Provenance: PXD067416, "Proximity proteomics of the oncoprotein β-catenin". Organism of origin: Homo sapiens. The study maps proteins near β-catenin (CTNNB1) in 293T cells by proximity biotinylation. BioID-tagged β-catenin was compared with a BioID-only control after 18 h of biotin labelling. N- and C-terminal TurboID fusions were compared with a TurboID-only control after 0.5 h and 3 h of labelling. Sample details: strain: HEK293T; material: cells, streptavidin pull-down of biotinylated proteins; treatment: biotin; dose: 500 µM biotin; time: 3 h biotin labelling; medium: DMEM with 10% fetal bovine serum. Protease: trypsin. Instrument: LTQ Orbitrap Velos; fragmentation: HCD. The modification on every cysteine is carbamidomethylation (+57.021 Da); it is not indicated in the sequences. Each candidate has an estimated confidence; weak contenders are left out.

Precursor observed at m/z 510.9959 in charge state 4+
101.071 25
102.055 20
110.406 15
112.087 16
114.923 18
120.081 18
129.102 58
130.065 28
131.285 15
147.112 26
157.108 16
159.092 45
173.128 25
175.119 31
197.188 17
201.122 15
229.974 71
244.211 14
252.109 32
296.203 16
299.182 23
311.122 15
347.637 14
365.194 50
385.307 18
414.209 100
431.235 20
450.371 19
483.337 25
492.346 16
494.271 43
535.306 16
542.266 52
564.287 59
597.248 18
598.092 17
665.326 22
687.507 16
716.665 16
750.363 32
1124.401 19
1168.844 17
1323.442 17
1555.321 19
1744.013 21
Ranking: {"RAADQNGGGGRHNWGQGFR": 0.90}
PTMs: none
Error: +0.5 ppm
Matched intensity: 35%
Bond coverage: 6 of 18
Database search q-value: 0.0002
Taxon: Homo sapiens
Observed mass: 2039.954 Da
Order not fixed by the main ion series: R1-A3, N6-N13, G15-F18
Fragment matches:
101.071 25 imm Q
102.055 20 unknown
110.406 15 unknown
112.087 16 imm R-NH3
114.923 18 unknown
120.081 18 imm F
129.102 58 unknown
130.065 28 unknown
131.285 15 unknown
147.112 26 unknown
157.108 16 y1-H2O
159.092 45 imm W
173.128 25 unknown
175.119 31 y1
197.188 17 unknown
201.122 15 unknown
229.974 71 unknown
244.211 14 unknown
252.109 32 unknown
296.203 16 unknown
299.182 23 b3
311.122 15 unknown
347.637 14 unknown
365.194 50 unknown
385.307 18 unknown
414.209 100 b4
431.235 20 unknown
450.371 19 unknown
483.337 25 unknown
492.346 16 unknown
494.271 43 unknown
535.306 16 unknown
542.266 52 b5
564.287 59 y5
597.248 18 unknown
598.092 17 unknown
665.326 22 unknown
687.507 16 unknown
716.665 16 unknown
750.363 32 y6
1124.401 19 unknown
1168.844 17 unknown
1323.442 17 unknown
1555.321 19 unknown
1744.013 21 unknown